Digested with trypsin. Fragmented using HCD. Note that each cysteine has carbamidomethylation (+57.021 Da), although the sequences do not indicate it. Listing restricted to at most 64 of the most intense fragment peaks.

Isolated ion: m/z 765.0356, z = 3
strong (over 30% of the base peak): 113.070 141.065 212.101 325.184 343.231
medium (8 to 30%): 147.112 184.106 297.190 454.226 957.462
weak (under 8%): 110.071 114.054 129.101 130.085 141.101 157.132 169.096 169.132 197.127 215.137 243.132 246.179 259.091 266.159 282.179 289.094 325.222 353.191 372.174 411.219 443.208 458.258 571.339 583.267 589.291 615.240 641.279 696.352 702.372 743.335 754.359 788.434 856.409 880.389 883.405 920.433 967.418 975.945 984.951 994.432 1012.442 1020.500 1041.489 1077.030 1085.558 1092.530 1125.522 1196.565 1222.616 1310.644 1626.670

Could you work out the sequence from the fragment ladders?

The precursor at m/z 765.0356 with charge 3+ has a neutral mass of 2292.085 Da.

We read the y series from the C-terminus, starting from water plus a proton (19.018):
y1 147.112: +128.094 = K
y2 246.179: +99.067 = V
y3 343.231: +97.052 = P
y4 458.258: +115.027 = D
y5 571.339: +113.081 = L/I
y? 957.462: +386.123 = an unread stretch
y? 1085.558: +128.096 = K
y? 1222.616: +137.058 = H
Difference between MH+ and the last y ion: 1070.48 = an unread stretch

b ions read from the N-terminal end; the starting point is a proton (1.007):
b1 141.065: +140.058 = P with the terminal +43.01
b2 212.101: +71.036 = A
b3 325.184: +113.083 = L/I
b4 454.226: +129.042 = E
b5 583.267: +129.041 = E
b6 696.352: +113.085 = L/I

Given the precursor mass, the b ion at 696.352 and the y ion at 1222.616 break bonds that are 375.13 apart: an unread stretch

These singly charged ions give only part of the sequence: (+43.01)-PALEEL<gap 375.13>HK<gap 386.123>LDPVK. Mass does not tell L from I, so L stands for either.

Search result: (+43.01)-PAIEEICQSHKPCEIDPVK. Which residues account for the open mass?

C(+57.02)QS weighs 375.121, for the gap of 375.13.
PC(+57.02)E weighs 386.126, for the gap of 386.123.
Peptide mass: 2292.088 Da (calculated).

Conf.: 99%
Assigned peaks:
* 110.071 = immonium H
* 113.070 = a1
* 129.101 = y1-H2O
* 130.085 = y1-NH3
* 141.065 = b1
* 147.112 = y1
* 169.132 = internal-PV-CO
* 184.106 = a2
* 197.127 = internal-PV
* 212.101 = b2
* 215.137 = internal-IE-CO
* 243.132 = internal-IE
* 246.179 = y2
* 259.091 = internal-EE
* 266.159 = internal-HK
* 289.094 = internal-CQ
* 297.190 = a3
* 325.184 = b3
* 325.222 = y3-H2O
* 343.231 = y3
* 353.191 = internal-SHK
* 372.174 = internal-IEE
* 443.208 = internal-AIEE
* 454.226 = b4
* 458.258 = y4
* 571.339 = y5
* 583.267 = b5
* 615.240 = internal-PCEID
* 696.352 = b6
* 920.433 = y15 2+
* 957.462 = y8
* 967.418 = b8-NH3
* 984.951 = y16 2+
* 1041.489 = y17 2+
* 1085.558 = y9
* 1222.616 = y10